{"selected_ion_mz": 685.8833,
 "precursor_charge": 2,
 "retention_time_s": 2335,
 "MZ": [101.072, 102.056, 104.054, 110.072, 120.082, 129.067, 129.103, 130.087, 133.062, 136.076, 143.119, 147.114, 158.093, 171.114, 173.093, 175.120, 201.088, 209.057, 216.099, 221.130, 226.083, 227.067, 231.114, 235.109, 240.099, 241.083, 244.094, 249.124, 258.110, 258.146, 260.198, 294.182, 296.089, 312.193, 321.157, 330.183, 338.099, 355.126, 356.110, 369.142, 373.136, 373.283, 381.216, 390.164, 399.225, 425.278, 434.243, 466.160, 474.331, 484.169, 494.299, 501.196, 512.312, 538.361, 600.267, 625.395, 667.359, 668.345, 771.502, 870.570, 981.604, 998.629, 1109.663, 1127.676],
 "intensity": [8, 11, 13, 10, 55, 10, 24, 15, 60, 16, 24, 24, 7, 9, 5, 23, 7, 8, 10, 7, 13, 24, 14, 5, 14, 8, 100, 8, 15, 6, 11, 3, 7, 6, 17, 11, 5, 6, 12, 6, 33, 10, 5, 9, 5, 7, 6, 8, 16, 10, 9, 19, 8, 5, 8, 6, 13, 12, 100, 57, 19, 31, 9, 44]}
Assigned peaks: 147.11 y1 | 260.20 y2 | 373.28 y3 | 474.33 y4 | 771.50 y7 | 870.57 y8 | 998.63 y9 | 1127.68 y10 | 244.09 b2 | 373.14 b3 | 501.20 b4 | 600.27 b5 | 129.10 y1-H2O | 130.09 y1-NH3 | 981.60 y9-NH3 | 1109.66 y10-H2O | 226.08 b2-H2O | 227.07 b2-NH3 | 355.13 b3-H2O | 356.11 b3-NH3 | 484.17 b4-NH3 | 216.10 a2 | 240.10 int(QE-H2O) | 258.11 int(QE) | 294.18 int(PLT-H2O) | 312.19 int(PLT) | 399.23 int(SPLT) | 425.28 int(PLTL) | 538.36 int(PLTLL) | 101.07 immonium Q | 102.06 immonium E
Proposed peptide: N[Deamidated]QEQVSPLTLLK
Confidence: about even
Lower-ranked matches: NQ[Deamidated]EQVSPLTLLK (about even)
Neutral mass: 1369.752 Da

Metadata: Derived from Homo sapiens. Sample details: material: blood plasma; clinical group: obesity; extract: undepleted plasma digest. MS2 fragmentation method: HCD.